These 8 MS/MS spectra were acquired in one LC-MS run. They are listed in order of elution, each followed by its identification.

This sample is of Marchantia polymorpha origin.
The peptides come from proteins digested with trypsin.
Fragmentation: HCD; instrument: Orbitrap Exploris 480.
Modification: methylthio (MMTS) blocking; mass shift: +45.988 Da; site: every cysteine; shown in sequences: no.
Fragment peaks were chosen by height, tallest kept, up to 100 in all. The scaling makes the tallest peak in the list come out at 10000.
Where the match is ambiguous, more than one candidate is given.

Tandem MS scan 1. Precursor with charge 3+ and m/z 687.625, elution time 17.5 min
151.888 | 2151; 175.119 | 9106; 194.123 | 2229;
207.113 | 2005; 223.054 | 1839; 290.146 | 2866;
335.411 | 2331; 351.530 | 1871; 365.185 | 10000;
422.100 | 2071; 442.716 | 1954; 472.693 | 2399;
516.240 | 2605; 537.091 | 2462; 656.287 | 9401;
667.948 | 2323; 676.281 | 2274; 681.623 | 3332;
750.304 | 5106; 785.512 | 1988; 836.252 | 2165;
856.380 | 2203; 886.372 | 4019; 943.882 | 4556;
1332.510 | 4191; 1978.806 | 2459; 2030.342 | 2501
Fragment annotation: 175.119 (y1), 207.113 (a2), 290.146 (y2), 365.185 (y6++), 472.693 (b8++), 516.240 (y4), 656.287 (y12++), 681.623 (parent-H2O+++), 750.304 (b6), 886.372 (b16++), 943.882 (b17++), 1332.510 (b12)
Best match: AYRDEDGHGSEDGRPEDR
Estimated probability: 0.90
Could also be: none in contention
Modified residues: none
Molecular formula: C81H121N29O35
Calculated mass: 2059.8580 Da
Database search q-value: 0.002

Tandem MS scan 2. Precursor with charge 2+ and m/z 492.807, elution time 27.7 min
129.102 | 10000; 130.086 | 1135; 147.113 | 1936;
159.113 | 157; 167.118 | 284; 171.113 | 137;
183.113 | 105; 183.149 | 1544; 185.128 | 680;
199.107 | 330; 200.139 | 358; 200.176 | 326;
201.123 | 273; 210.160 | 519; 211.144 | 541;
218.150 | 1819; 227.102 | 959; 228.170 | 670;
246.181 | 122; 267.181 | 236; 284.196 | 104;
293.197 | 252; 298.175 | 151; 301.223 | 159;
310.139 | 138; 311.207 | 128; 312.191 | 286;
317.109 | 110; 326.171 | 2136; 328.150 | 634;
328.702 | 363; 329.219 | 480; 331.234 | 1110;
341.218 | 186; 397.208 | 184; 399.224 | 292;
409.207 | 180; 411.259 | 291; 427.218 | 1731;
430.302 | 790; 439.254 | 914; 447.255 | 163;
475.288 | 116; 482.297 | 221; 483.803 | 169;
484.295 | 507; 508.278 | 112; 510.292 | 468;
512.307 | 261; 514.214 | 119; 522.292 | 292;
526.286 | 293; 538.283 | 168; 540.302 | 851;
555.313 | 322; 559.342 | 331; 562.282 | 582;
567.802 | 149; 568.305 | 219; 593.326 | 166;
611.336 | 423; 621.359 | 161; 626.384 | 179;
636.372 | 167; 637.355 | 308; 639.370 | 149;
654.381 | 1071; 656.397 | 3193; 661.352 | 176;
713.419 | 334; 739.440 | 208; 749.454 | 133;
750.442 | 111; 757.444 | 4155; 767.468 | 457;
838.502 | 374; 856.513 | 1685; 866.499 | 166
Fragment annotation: 129.102 (y1-H2O), 130.086 (y1-NH3), 147.113 (y1), 171.113 (internal TP-CO), 185.128 (internal IA), 199.107 (internal TP), 200.139 (y2-H2O), 200.176 (a2), 201.123 (y2-NH3), 210.160 (b2-H2O), 211.144 (b2-NH3), 218.150 (y2), 227.102 (internal PE), 228.170 (b2), 284.196 (internal VIA), 298.175 (internal VTP), 301.223 (a3), 310.139 (internal TPE-H2O), 311.207 (b3-H2O), 312.191 (b3-NH3), 326.171 (internal PEV), 328.150 (internal TPE), 328.702 (y6++), 329.219 (b3), 331.234 (y3), 427.218 (internal VTPE), 430.302 (y4), 439.254 (internal PEVI), 483.803 (parent-H2O++), 484.295 (parent-NH3++), 510.292 (internal PEVIA), 538.283 (b5-NH3), 555.313 (b5), 559.342 (y5), 626.384 (a6), 636.372 (b6-H2O), 637.355 (b6-NH3), 639.370 (y6-NH3), 654.381 (b6), 656.397 (y6), 739.440 (y7-H2O), 749.454 (b7-H2O), 750.442 (b7-NH3), 757.444 (y7), 767.468 (b7), 838.502 (b8), 856.513 (y8)
Best match: KVTPEVIAK
Estimated probability: 0.99
Could also be: none in contention
Modified residues: none
Molecular formula: C45H81N11O13
Calculated mass: 983.6015 Da
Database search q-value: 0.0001

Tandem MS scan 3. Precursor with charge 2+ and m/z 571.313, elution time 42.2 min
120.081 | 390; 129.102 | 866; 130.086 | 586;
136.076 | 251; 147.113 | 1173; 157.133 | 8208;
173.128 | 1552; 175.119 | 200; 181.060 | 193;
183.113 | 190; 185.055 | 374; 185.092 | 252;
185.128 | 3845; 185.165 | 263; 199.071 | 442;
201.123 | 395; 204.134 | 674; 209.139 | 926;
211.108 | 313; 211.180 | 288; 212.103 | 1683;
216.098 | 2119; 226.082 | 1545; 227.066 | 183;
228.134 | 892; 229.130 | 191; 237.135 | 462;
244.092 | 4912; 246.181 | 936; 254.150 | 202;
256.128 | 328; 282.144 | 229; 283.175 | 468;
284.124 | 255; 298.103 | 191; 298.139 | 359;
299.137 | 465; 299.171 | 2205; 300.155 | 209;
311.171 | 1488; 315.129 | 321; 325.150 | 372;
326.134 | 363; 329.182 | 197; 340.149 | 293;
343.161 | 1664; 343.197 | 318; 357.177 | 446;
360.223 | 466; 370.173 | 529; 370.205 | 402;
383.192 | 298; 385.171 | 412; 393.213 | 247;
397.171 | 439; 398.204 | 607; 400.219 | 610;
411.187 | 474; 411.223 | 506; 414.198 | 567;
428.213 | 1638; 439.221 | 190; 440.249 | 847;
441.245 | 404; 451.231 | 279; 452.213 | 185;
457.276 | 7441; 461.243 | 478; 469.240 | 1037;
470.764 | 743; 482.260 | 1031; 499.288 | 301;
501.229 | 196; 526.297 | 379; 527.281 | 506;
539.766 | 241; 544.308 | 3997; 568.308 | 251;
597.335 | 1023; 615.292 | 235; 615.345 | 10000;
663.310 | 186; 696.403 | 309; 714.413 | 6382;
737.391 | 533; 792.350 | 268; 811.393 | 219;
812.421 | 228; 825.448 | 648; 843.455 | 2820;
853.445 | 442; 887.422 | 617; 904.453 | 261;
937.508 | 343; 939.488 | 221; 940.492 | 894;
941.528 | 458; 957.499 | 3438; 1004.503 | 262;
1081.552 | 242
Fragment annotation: 129.102 (y1-H2O), 130.086 (y1-NH3), 147.113 (y1), 157.133 (a2), 185.092 (internal SP), 185.128 (b2), 212.103 (internal PN), 216.098 (internal NE-CO), 226.082 (internal NE-H2O), 228.134 (internal LN), 244.092 (internal NE), 246.181 (y2), 256.128 (internal ASP), 282.144 (b3-NH3), 299.137 (internal SPN), 299.171 (b3), 300.155 (internal EVA), 311.171 (internal PNV), 325.150 (internal NEV-H2O), 343.161 (internal NEV), 343.197 (y3-NH3), 357.177 (internal LNE), 360.223 (y3), 370.173 (internal ASPN), 398.204 (internal SPNV), 400.219 (a4), 411.187 (b4-NH3), 414.198 (internal NEVA), 428.213 (b4), 440.249 (y4-NH3), 457.276 (y4), 499.288 (a5), 526.297 (y5-H2O), 527.281 (b5), 544.308 (y5), 597.335 (y6-H2O), 615.345 (y6), 696.403 (y7-H2O), 714.413 (y7), 825.448 (y8-H2O), 843.455 (y8), 939.488 (y9-H2O), 957.499 (y9)
Best match: ALNEVASPNVK
Estimated probability: 0.99
Could also be: none in contention
Modified residues: none
Molecular formula: C49H84N14O17
Calculated mass: 1140.6139 Da
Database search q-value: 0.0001
Protein: malate dehydrogenase (NADP(+)) (MARPO_0031s0108, A0A2R6X7Q8)
Protein's organism: Marchantia polymorpha

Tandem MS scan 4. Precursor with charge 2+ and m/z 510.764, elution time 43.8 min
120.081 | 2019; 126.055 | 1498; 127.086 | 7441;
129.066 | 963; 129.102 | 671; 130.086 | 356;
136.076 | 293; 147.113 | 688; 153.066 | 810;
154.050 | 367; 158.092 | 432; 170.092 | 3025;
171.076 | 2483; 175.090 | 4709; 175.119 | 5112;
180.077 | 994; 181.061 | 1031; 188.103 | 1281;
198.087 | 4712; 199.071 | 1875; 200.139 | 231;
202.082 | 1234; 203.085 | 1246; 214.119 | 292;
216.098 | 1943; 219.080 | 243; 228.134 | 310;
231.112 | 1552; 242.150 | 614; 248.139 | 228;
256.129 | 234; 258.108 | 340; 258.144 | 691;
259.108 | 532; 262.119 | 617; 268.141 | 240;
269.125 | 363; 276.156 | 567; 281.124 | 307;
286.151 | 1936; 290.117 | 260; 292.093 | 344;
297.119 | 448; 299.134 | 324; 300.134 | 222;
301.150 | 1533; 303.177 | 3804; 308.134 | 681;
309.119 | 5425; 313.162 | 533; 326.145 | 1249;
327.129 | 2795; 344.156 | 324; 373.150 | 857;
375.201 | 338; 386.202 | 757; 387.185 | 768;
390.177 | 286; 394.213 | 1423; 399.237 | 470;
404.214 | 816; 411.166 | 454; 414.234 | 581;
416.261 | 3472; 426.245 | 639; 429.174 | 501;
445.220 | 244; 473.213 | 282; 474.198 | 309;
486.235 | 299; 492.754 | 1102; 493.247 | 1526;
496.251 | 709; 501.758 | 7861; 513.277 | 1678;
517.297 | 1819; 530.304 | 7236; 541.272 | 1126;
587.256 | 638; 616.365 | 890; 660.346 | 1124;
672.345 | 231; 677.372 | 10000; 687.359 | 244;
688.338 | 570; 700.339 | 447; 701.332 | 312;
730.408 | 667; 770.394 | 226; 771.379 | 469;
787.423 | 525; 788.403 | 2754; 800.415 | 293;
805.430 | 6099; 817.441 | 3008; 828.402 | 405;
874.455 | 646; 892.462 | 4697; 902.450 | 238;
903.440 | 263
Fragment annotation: 120.081 (Imm-F), 158.092 (y1-NH3), 175.119 (y1), 188.103 (a2), 198.087 (b2-H2O), 199.071 (b2-NH3), 200.139 (internal NL-CO), 216.098 (b2), 228.134 (internal NL), 242.150 (internal LQ), 262.119 (internal FN), 286.151 (y2-NH3), 303.177 (y2), 326.145 (b3-H2O), 327.129 (b3-NH3), 344.156 (b3), 375.201 (internal FNL), 390.177 (internal QFN), 399.237 (y3-NH3), 416.261 (y3), 473.213 (b4-H2O), 474.198 (b4-NH3), 501.758 (parent-H2O++), 513.277 (y4-NH3), 530.304 (y4), 587.256 (b5-H2O), 660.346 (y5-NH3), 677.372 (y5), 700.339 (b6-H2O), 788.403 (y6-NH3), 805.430 (y6), 828.402 (b7-H2O), 874.455 (y7-H2O), 892.462 (y7)
Best match: QSQFNLQR
Estimated probability: 0.99
Could also be: none in contention
Modified residues: none
Molecular formula: C43H69N15O14
Calculated mass: 1019.5148 Da
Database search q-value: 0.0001

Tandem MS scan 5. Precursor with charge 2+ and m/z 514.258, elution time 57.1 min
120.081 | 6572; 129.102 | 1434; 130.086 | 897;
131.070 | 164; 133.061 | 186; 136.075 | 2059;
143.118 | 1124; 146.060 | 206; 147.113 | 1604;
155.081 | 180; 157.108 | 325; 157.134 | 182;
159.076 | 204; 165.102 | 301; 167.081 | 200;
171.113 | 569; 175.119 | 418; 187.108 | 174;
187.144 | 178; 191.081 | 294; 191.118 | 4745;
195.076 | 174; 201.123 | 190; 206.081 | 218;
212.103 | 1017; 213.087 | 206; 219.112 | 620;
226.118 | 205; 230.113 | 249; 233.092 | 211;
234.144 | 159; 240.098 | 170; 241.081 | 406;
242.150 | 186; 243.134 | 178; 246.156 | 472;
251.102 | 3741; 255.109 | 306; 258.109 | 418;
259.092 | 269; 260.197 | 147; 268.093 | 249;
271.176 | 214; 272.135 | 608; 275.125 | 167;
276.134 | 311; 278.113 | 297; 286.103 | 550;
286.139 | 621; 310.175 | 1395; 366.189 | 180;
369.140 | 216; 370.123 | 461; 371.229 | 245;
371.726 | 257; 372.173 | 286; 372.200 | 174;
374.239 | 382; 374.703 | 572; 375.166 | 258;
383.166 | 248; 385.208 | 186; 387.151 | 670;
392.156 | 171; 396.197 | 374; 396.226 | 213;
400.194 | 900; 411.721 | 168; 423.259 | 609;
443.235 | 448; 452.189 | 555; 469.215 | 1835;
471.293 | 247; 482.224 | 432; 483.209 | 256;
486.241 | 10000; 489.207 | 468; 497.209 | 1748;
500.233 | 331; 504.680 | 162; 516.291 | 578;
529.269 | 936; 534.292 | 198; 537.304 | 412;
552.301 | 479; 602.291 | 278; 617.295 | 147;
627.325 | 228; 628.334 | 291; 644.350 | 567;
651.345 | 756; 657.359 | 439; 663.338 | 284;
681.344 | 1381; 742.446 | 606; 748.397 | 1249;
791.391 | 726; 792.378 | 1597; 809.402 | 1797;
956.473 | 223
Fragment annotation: 120.081 (Imm-F), 129.102 (y1-H2O), 130.086 (y1-NH3), 136.075 (Imm-Y), 147.113 (y1), 191.118 (a2), 219.112 (b2), 310.175 (y2), 369.140 (internal QEE-H2O), 372.173 (internal EEL), 387.151 (internal QEE), 396.197 (y6-H2O++), 423.259 (y3), 500.233 (internal QEEL), 534.292 (y4-H2O), 552.301 (y4), 663.338 (y5-H2O), 681.344 (y5), 791.391 (y6-H2O), 792.378 (y6-NH3), 809.402 (y6), 956.473 (y7)
Best match: AFQEELYK
Estimated probability: 0.99
Could also be: none in contention
Modified residues: none
Molecular formula: C48H70N10O15
Calculated mass: 1026.5022 Da
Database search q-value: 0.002

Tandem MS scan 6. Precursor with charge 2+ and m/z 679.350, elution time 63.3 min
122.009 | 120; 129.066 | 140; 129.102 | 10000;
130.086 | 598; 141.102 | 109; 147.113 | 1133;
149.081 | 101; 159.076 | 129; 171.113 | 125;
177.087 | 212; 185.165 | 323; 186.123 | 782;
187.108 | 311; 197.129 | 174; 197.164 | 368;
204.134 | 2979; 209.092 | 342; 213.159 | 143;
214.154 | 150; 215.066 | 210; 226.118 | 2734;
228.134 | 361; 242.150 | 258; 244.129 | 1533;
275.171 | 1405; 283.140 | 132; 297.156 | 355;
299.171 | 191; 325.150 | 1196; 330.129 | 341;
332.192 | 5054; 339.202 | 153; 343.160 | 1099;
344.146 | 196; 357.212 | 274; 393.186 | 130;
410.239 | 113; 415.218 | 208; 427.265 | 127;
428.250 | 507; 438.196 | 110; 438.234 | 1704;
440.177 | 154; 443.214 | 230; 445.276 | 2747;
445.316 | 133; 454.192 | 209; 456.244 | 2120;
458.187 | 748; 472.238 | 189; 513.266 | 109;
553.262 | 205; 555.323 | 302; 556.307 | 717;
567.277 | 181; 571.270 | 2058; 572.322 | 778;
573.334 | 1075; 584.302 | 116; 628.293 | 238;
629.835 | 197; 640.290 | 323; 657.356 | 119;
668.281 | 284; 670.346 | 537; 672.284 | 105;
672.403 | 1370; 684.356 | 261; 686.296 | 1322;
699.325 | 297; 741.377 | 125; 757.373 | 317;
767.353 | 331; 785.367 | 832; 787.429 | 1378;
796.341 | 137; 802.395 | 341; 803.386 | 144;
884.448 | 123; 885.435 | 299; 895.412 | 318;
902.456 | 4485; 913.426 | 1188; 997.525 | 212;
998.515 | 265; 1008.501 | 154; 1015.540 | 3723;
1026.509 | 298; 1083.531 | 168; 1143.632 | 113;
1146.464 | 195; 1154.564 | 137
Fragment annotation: 129.066 (internal GA), 129.102 (y1-H2O), 130.086 (y1-NH3), 147.113 (y1), 171.113 (internal IG), 186.123 (y2-H2O), 187.108 (y2-NH3), 204.134 (y2), 214.154 (internal QI-CO), 215.066 (b2), 228.134 (internal VQ), 242.150 (internal QI), 244.129 (internal DK), 275.171 (y3), 299.171 (internal QIG), 325.150 (b3-H2O), 330.129 (internal DDV), 332.192 (y4), 343.160 (b3), 344.146 (internal LDD), 357.212 (internal DKL), 393.186 (b7++), 428.250 (y5-NH3), 438.234 (b4-H2O), 443.214 (y9-NH3++), 445.276 (y5), 456.244 (b4), 458.187 (internal DDVQ), 472.238 (internal DKLD), 553.262 (b5-H2O), 556.307 (y6-NH3), 571.270 (b5), 572.322 (y11++), 573.334 (y6), 629.835 (y12++), 668.281 (b6-H2O), 670.346 (parent-H2O++), 672.403 (y7), 686.296 (b6), 757.373 (a7), 767.353 (b7-H2O), 785.367 (b7), 787.429 (y8), 884.448 (y9-H2O), 885.435 (y9-NH3), 895.412 (b8-H2O), 902.456 (y9), 913.426 (b8), 997.525 (y10-H2O), 998.515 (y10-NH3), 1008.501 (b9-H2O), 1015.540 (y10), 1026.509 (b9), 1083.531 (b10), 1143.632 (y11), 1154.564 (b11)
Best match: (ac)-GDKLDDVQIGAGK
Estimated probability: 0.99
Could also be: none in contention
Modified residues: acetylation on the N-terminus
Molecular formula: C57H96N16O22
Calculated mass: 1356.6885 Da
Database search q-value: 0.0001
Protein: Uncharacterized protein (AXG93_3102s1480, A0A176W9S1)
Protein's organism: Marchantia polymorpha

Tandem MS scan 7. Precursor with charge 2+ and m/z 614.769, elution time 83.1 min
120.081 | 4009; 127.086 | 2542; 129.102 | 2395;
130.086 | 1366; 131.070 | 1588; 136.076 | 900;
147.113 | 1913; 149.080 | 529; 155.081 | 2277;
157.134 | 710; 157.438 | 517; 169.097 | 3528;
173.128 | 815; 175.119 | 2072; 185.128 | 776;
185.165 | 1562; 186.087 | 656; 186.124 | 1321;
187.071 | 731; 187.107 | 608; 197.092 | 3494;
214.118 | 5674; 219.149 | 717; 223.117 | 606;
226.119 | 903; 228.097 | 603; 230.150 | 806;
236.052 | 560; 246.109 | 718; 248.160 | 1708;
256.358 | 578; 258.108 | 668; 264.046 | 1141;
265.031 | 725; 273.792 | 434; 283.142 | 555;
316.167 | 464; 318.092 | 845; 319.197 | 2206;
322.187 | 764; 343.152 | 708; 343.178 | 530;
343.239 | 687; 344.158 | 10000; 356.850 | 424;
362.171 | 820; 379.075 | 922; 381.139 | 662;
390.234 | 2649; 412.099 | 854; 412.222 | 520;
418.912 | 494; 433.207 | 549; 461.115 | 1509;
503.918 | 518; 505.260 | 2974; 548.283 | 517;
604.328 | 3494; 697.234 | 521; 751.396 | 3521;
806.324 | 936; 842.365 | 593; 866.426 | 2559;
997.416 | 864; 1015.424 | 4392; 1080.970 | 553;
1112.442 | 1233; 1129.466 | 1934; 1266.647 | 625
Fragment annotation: 120.081 (Imm-F), 129.102 (y1-H2O), 130.086 (y1-NH3), 147.113 (y1), 186.124 (a2), 187.071 (internal DA), 197.092 (b2-NH3), 214.118 (b2), 230.150 (y2-H2O), 236.052 (internal NC-CO), 248.160 (y2), 258.108 (internal DAA), 264.046 (internal NC), 265.031 (internal CD), 319.197 (y3), 362.171 (internal DFV), 379.075 (internal NCD), 390.234 (y4), 412.099 (internal CDF), 433.207 (internal FVDA), 461.115 (b4-NH3), 505.260 (y5), 604.328 (y6), 751.396 (y7), 866.426 (y8), 997.416 (y9-H2O), 1015.424 (y9), 1112.442 (y10-NH3), 1129.466 (y10)
Best match: VNCDFVDAATK
Estimated probability: 0.99
Could also be: none in contention
Modified residues: only the fixed ones
Molecular formula: C51H81N13O18S2
Calculated mass: 1227.5264 Da
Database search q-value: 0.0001
Protein: Clu domain-containing protein (Mp_6g08800, A0AAF6BQ08)
Protein's organism: Marchantia polymorpha

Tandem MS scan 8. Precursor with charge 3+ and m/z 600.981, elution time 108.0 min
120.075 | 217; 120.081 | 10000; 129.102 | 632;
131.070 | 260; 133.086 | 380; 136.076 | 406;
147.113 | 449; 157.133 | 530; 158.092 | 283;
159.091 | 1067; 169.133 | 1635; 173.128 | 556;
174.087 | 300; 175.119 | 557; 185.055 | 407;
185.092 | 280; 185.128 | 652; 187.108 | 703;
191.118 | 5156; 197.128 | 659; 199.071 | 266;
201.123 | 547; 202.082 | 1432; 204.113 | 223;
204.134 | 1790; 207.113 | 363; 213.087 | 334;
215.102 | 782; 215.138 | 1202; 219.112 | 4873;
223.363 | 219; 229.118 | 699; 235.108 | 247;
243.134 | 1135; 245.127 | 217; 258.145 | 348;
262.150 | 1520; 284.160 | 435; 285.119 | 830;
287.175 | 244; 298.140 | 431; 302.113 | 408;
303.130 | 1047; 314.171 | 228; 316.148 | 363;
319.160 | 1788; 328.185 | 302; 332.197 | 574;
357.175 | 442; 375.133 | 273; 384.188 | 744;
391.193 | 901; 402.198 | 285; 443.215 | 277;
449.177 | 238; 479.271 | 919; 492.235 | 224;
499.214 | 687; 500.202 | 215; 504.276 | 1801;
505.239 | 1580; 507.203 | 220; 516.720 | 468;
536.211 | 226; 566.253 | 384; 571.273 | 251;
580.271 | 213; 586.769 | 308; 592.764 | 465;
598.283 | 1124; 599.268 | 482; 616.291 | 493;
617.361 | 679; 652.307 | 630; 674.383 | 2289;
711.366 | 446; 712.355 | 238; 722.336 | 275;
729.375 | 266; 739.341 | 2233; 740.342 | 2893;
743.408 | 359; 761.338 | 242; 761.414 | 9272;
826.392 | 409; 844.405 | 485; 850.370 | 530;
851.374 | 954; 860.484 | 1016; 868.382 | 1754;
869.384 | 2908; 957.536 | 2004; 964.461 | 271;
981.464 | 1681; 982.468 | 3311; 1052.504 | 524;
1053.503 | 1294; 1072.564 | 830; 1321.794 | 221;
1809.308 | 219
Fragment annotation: 158.092 (y1-NH3), 174.087 (a2), 175.119 (y1), 185.055 (b2-NH3), 202.082 (b2), 245.127 (y2-NH3), 258.145 (internal SGL), 262.150 (y2), 284.160 (internal PVS), 285.119 (b3-H2O), 298.140 (internal TVD-H2O), 303.130 (b3), 314.171 (internal VDV), 316.148 (internal TVD), 328.185 (internal DVI), 384.188 (b4-H2O), 391.193 (y3), 402.198 (b4), 443.215 (internal DVID), 479.271 (y9++), 499.214 (b5-H2O), 500.202 (b5-NH3), 504.276 (y4), 598.283 (b6-H2O), 599.268 (b6-NH3), 616.291 (b6), 617.361 (y5), 674.383 (y6), 711.366 (b7-H2O), 712.355 (b7-NH3), 729.375 (b7), 743.408 (y7-H2O), 761.414 (y7), 826.392 (b8-H2O), 844.405 (b8), 860.484 (y8), 957.536 (y9), 1072.564 (y10)
Best match: SNTVDVIDPVSGLLESR
Estimated probability: 0.99
Could also be: none in contention
Modified residues: none
Molecular formula: C76H129N21O29
Calculated mass: 1799.9265 Da
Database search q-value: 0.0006
Protein: WD repeat-containing protein 74 (AXG93_1842s1160, A0A176WGD3)
Protein's organism: Marchantia polymorpha
Probable co-eluting peptide: FALESFWDGK (2+), giving 147.113 (y1), 204.134 (y2), 219.112 (b2), 319.160 (y3), 332.197 (b3), 505.239 (y4), 652.307 (y5), 739.341 (y6), 868.382 (y7), 981.464 (y8), 1052.504 (y9)